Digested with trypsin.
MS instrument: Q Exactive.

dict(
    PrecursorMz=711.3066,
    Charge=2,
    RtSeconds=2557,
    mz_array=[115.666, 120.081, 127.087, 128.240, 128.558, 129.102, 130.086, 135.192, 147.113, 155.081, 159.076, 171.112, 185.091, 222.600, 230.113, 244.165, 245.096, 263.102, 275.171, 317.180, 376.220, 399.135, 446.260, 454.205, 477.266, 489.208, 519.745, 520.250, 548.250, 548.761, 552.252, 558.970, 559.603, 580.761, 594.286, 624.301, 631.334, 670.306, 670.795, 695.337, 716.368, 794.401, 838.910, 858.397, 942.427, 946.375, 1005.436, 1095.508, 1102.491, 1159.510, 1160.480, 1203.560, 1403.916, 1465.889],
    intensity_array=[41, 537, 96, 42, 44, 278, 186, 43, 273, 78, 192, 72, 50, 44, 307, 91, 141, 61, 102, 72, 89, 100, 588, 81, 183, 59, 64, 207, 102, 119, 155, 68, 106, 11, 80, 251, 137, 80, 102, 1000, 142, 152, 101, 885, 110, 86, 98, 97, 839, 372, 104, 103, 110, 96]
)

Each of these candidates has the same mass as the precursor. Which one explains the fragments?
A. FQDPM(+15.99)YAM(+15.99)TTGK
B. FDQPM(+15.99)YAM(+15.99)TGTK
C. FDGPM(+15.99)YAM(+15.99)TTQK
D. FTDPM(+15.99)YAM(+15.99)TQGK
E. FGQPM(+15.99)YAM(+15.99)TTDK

Option C: FDGPM(+15.99)YAM(+15.99)TTQK. Match counts for b and y ions: 2 for A, 4 for B, 11 for C, 1 for D and 2 for E.

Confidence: 99%
Assignments: 120.081 -> Imm-F; 127.087 -> int(GP-28); 129.102 -> y1-18; 130.086 -> y1-17; 147.113 -> y1; 155.081 -> int(GP); 230.113 -> int(TQ); 245.096 -> int(PM(+15.99)); 263.102 -> b2; 275.171 -> y2; 376.220 -> y3; 477.266 -> y4; 624.301 -> y5; 695.337 -> y6; 794.401 -> y7-64; 858.397 -> y7; 1005.436 -> y8; 1095.508 -> y10-64; 1102.491 -> y9; 1159.510 -> y10